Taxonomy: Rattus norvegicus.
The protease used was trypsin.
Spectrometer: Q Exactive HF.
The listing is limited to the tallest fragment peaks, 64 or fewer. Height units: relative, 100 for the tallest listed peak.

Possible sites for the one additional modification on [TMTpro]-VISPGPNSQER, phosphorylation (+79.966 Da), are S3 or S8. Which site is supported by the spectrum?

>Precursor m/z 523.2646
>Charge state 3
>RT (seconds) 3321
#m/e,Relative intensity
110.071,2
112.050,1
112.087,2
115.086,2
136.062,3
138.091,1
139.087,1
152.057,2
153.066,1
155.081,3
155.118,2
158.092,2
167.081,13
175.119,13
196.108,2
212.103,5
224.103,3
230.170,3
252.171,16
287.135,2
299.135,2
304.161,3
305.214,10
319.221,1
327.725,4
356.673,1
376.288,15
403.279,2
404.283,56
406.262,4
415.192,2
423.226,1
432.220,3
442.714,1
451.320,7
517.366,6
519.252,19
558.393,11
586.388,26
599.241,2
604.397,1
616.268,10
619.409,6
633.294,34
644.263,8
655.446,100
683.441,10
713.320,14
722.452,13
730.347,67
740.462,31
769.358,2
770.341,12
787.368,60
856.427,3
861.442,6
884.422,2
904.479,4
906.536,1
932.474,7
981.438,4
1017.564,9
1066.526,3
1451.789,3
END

The answer is S3, corresponding to [TMTpro]-VIS[Phospho]PGPNSQER. Fits S3, not S8: y5 at 633.294, y6 at 730.347 and y7 at 787.368.

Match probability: 99%
Ions assigned: 112.09 R-NH3 immonium; 155.08 internal PG; 158.09 y1-NH3; 175.12 y1; 212.10 internal PN; 287.14 y2-NH3; 299.14 internal PNS; 304.16 y2; 305.21 whole tag; 356.67 y6-H2O 2+; 376.29 a1; 404.28 b1; 415.19 y3-NH3; 432.22 y3; 442.71 y8 2+; 517.37 b2; 519.25 y4; 586.39 b3-H3PO4; 616.27 y5-NH3; 633.29 y5; 683.44 b4-H3PO4; 713.32 y6-NH3; 730.35 y6; 740.46 b5-H3PO4; 769.36 y7-H2O; 770.34 y7-NH3; 787.37 y7; 884.42 y8; 1066.53 y10-H3PO4